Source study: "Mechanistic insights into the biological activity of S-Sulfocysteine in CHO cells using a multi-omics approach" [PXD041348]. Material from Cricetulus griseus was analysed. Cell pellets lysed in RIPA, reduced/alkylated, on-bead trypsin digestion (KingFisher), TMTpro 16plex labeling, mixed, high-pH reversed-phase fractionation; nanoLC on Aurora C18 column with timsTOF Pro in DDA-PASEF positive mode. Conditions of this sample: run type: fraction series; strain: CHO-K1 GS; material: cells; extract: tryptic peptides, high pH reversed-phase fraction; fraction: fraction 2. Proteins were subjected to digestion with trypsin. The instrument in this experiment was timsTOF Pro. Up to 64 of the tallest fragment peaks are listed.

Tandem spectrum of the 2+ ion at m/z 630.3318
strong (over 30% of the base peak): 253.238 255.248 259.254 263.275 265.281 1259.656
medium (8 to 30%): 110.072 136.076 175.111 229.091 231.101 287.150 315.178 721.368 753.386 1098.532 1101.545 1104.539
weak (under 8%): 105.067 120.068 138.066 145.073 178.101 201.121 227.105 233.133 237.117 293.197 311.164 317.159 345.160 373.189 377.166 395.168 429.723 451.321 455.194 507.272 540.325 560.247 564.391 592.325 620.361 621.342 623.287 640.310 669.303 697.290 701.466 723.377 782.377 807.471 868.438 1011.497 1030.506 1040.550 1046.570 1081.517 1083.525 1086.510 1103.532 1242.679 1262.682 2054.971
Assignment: none found
Measured neutral mass: 1258.649 Da